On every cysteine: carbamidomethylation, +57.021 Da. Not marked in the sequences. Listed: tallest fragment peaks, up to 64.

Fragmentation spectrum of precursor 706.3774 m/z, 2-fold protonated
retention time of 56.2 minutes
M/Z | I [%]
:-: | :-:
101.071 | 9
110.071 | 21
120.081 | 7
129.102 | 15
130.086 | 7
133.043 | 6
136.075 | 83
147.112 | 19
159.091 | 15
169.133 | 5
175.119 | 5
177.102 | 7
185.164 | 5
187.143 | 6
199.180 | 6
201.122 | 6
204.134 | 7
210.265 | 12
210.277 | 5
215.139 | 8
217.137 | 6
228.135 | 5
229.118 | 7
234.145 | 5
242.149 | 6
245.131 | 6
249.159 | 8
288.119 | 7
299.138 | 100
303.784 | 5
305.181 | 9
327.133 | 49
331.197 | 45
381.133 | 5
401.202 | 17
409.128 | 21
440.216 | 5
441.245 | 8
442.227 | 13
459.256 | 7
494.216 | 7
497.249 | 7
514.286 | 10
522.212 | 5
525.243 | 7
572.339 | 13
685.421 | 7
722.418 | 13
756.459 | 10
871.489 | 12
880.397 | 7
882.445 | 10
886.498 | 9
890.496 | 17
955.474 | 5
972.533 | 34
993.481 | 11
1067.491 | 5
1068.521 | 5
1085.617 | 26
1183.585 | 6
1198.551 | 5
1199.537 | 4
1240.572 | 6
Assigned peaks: 101.071 (imm Q), 129.102 (y1-H2O), 130.086 (y1-NH3), 136.075 (imm Y), 147.112 (y1), 187.143 (internal IT-CO), 215.139 (internal IT), 234.145 (y2), 242.149 (internal IQ), 288.119 (internal TDA), 299.138 (a2), 327.133 (b2), 331.197 (y3), 401.202 (internal ITDA), 440.216 (b3), 441.245 (y4-H2O), 442.227 (y4-NH3), 459.256 (y4), 572.339 (y5), 685.421 (y6), 756.459 (y7), 871.489 (y8), 972.533 (y9), 1085.617 (y10)
Proposed sequence: YYITDAIIQPSK (0.99)
Modifications: none
Calculated monoisotopic mass: 1410.7395 Da
Precursor error: +0.5 ppm
Intensity explained: 61%

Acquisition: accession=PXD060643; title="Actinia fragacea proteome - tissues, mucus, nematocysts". The sample originates from Actinia fragacea. Sample details: material: nematocysts; extract: SDT buffer protein extract, trypsin digest. Digestion of the proteins employed trypsin. MS instrument: Q Exactive HF.